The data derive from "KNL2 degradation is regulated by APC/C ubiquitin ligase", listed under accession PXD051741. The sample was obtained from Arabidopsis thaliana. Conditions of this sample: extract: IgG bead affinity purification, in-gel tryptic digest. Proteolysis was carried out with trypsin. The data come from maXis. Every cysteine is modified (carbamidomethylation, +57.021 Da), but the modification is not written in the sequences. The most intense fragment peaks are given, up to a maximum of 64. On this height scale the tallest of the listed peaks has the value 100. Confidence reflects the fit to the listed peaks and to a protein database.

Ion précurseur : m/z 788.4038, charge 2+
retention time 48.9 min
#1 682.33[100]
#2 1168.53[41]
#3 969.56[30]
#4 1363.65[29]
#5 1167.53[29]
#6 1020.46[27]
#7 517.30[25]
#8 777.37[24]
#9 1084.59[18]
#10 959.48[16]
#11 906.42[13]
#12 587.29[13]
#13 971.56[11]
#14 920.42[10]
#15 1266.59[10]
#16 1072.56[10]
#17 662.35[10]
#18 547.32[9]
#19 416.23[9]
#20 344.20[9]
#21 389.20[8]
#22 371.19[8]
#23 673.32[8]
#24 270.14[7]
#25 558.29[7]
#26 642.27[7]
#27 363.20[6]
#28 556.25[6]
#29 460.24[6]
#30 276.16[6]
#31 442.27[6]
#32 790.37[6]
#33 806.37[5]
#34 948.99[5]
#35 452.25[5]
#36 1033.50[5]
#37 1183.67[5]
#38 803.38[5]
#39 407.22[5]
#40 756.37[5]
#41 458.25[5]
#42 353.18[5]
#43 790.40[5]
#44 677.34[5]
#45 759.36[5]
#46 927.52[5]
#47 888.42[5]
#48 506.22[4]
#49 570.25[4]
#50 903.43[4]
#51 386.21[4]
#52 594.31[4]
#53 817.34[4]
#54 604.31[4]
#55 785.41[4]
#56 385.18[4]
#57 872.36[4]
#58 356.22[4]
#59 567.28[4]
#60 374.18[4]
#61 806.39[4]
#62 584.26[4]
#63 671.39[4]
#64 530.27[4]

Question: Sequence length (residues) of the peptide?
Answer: Residues: 14.

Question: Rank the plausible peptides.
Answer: VIPVFNEN[Deamidated]DAISTR
Posterior probability: 0.99

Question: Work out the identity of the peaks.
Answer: 276.16 y2 | 344.20 internal PVF | 363.20 y3 | 547.32 y5 | 584.26 y10 2+ | 587.29 internal PVFNE | 662.35 y6 | 673.32 y12-H2O 2+ | 682.33 y12 2+ | 759.36 y7-H2O | 777.37 y7 | 888.42 y8-H2O | 906.42 y8 | 1020.46 y9 | 1167.53 y10 | 1168.53 y10 isotope | 1266.59 y11 | 1363.65 y12

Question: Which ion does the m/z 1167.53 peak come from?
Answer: m/z 1167.53 is identified as y10, representing the last 10 residues (FNENDAISTR), charge 1+.